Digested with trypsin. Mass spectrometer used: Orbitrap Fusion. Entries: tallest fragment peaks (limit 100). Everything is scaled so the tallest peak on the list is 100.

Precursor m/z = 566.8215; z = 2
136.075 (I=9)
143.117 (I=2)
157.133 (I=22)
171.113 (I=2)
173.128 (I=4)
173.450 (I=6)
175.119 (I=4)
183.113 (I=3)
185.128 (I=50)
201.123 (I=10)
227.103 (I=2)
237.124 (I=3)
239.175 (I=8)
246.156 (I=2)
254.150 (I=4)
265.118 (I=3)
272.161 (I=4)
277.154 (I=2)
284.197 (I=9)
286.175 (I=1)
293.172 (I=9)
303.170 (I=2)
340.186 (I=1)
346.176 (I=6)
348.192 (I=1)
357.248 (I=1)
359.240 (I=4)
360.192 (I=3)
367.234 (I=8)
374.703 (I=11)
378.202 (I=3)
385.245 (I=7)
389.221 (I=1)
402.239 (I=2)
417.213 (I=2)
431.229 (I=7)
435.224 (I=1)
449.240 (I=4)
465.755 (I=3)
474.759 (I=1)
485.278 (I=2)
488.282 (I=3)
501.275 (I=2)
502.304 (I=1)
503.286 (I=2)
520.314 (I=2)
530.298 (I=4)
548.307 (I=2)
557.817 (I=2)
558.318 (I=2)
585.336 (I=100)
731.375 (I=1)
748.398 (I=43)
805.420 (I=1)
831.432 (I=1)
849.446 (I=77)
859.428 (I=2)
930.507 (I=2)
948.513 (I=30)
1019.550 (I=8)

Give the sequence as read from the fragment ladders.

The precursor ion (m/z 566.8215, charge 2+) has a neutral mass of 1131.628 Da.

y series, reading in from the C-terminus, initial value water plus a proton (19.018):
y1 175.119: +156.101 = R
y2 246.156: +71.037 = A
y3 359.240: +113.084 = L/I
y4 488.282: +129.042 = E
y5 585.336: +97.054 = P
y6 748.398: +163.062 = Y
y7 849.446: +101.048 = T
y8 948.513: +99.067 = V
y9 1019.550: +71.037 = A
MH+ exceeds the last y ion by 113.09, corresponding to L/I

b series, reading in from the N-terminus, initial value a proton (1.007):
b2 185.128: +184.121 = perhaps A + L/I (order unknown)
b3 284.197: +99.069 = V
b4 385.245: +101.048 = T
b5 548.307: +163.062 = Y

Peptide: LAVTYPEIAR | calculated mass: 1131.629 Da. The masses do not tell L from I, so that choice is not read from the ladders.

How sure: 99%
Identified fragments: {"y5": 585.336, "y7": 849.446, "b2": 185.128, "y6": 748.398, "y8": 948.513, "a2": 157.133, "y6²⁺": 374.703, "VT internal": 201.123, "b3": 284.197, "Imm-Y": 136.075, "y5²⁺": 293.172, "y9": 1019.550, "b4-H2O": 367.234, "b4": 385.245, "y1": 175.119, "y3": 359.240, "b5-H2O": 530.298, "AVT-H2O internal": 254.150, "VT-CO internal": 173.128, "AVT internal": 272.161, "TY-CO internal": 237.124, "y8-H2O²⁺": 465.755, "VT-H2O internal": 183.113, "y4": 488.282, "TY internal": 265.118, "a5": 520.314, "prec-H2O²⁺ isotope": 558.318, "y2": 246.156, "y9-H2O²⁺": 501.275, "AV internal": 171.113, "prec-H2O²⁺": 557.817, "PE internal": 227.103, "b5": 548.307, "y8-H2O": 930.507, "AV-CO internal": 143.117, "y7-H2O": 831.432, "PEI internal": 340.186, "a4": 357.248, "AVTY internal": 435.224, "y6-NH3": 731.375, "y8²⁺": 474.759}